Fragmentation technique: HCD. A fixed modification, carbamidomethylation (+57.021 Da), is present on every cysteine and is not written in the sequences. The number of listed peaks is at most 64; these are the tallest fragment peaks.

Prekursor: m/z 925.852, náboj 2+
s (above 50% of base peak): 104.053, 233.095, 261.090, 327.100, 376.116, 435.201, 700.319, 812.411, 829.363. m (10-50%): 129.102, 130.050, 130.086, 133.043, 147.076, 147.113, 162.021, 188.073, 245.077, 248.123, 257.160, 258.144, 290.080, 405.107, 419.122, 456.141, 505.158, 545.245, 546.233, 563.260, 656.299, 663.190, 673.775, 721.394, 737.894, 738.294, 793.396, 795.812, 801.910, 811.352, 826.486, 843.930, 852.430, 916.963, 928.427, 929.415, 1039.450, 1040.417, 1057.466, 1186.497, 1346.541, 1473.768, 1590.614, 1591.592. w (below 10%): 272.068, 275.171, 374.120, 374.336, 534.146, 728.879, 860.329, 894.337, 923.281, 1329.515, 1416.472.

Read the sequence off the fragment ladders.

The precursor has m/z 925.852 and charge 2+, which gives a neutral mass of 1849.689 Da.

Stepping through the y ions from the C-terminus, beginning from water plus a proton (19.018):
y1 147.113: +128.095 = K
y2 275.171: +128.058 = Q
y3 435.201: +160.030 = C(+57.02)
y4 563.260: +128.059 = Q
y5 700.319: +137.059 = H
y6 829.363: +129.044 = E
y7 928.427: +99.064 = V
y8 1057.466: +129.039 = E
y9 1186.497: +129.031 = E
y10 1346.541: +160.044 = C(+57.02)
y12 1590.614: +244.073 = tentatively D + E, or M(+15.99) + P, order unknown
The gap from the last y ion to the whole peptide (MH+) is 260.08, which corresponds to tentatively E + M, order unknown

We read the b series from the N-terminus, starting from a proton (1.007):
b2 261.090: +260.083 = tentatively E + M, order unknown
b3 376.116: +115.026 = D
b4 505.158: +129.042 = E
b? 923.281: +418.123 = an unread stretch

Partial sequence: [gap 260.083]DECEEVEHQCQK.

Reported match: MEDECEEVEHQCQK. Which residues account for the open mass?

Gap 260.083 -> ME (260.083)
Its calculated mass is 1849.692 Da, and the precursor gives 1849.689.

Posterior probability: 99%
Ion assignments: 376.116 b3 | 700.319 y5 | 104.053 M immonium | 435.201 y3 | 829.363 y6 | 233.095 a2 | 261.090 b2 | 1346.541 y10 | 928.427 y7 | 245.077 internal-ED | 546.233 y4-NH3 | 563.260 y4 | 129.102 y1-H2O | 1186.497 y9 | 1057.466 y8 | 505.158 b4 | 1039.450 y8-H2O | 290.080 internal-EC | 258.144 y2-NH3 | 405.107 internal-DEC | 419.122 internal-ECE | 795.812 y12++ | 133.043 C(cam) immonium | 130.086 y1-NH3 | 811.352 y6-H2O | 147.113 y1 | 738.294 y11++ | 257.160 y2-H2O | 673.775 y10++ | 545.245 y4-H2O | 1590.614 y12 | 534.146 internal-EDEC | 860.329 y13++ | 275.171 y2 | 374.120 internal-EDE | 272.068 internal-EC-H2O | 923.281 b7 | 1329.515 y10-NH3